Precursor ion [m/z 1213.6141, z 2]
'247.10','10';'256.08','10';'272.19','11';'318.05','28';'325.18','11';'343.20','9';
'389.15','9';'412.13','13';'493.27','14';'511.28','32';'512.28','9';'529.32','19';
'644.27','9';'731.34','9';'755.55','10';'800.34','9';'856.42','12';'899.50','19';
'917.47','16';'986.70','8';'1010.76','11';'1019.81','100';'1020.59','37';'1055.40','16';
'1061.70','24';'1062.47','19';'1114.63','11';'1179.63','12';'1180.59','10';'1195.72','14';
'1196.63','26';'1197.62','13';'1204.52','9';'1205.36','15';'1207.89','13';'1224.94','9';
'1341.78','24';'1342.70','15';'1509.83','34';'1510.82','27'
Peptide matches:
- DMAAPGTSSVPAPTAGNAEKLEIAK (confidence 0.90)
Modifications: none | Monoisotopic mass: 2425.2159 Da | Mass error: -0.9 ppm | Bonds covered: 7 of 24 | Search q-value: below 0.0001 | Protein match: Probable ATP-dependent RNA helicase DDX46 (Ddx46, Q569Z5) | Protein positions: 829-853 | Order not fixed by the main ion series: D1-M2, P5-T7, S9-V10, P11-A12, P13-K25
Peaks accounted for: 247.10 [b2]; 318.05 [b3]; 389.15 [b4]; 644.27 [b7]; 731.34 [b8]; 755.55 [y15 2+]; 800.34 [b9-H2O]; 899.50 [b10-H2O]; 917.47 [b10]; 1010.76 [y21-H2O 2+]; 1019.81 [y21 2+]; 1055.40 [y22 2+ or y10-NH3]; 1204.52 [precursor-H2O 2+]; 1341.78 [y13]; 1342.70 [y13 isotope]; 1509.83 [y15]; 1510.82 [y15 isotope]

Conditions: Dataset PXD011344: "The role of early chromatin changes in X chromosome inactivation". Species sampled: Mus musculus. The sample: strain: TX1072 female embryonic stem cell line or derived clone; material: embryonic stem cell nuclear extract; extract: anti-FLAG immunoprecipitation, on-bead digest. The proteins underwent trypsin digestion. Instrument and fragmentation method: Orbitrap Fusion, HCD. Low-resolution MS/MS; allow 0.5 m/z on fragment masses.